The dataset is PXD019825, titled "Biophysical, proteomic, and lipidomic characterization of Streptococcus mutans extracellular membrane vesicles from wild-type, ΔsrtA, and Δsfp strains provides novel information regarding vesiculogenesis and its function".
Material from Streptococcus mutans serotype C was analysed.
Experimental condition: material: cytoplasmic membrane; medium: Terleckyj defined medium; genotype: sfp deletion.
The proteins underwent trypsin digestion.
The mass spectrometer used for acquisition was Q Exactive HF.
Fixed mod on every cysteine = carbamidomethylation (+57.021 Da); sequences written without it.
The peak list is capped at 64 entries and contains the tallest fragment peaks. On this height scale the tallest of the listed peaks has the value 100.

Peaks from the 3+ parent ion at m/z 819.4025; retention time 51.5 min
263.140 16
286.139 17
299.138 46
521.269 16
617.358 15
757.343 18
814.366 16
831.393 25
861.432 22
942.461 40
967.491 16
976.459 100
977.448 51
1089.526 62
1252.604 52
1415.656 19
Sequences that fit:
- GDIAERDGKVYYLDEDSGQVVK - fairly confident
Elemental formula: C106H166N28O39
Mass error: -0.4 ppm
Share of listed intensity explained: 74%
Backbone bonds with an ion: 10 of 21
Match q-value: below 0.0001
Order not shown by the fragments: G1-I3, A4-D7, E15-D16, S17-K22
Interpreted peaks:
m/z 976.459: y9
m/z 1089.526: y10
m/z 1252.604: y11
m/z 942.461: b9
m/z 861.432: y8
m/z 1415.656: y12
m/z 757.343: b7
m/z 286.139: b3
m/z 814.366: b8
m/z 521.269: b10++
m/z 263.140: VY internal
m/z 617.358: y6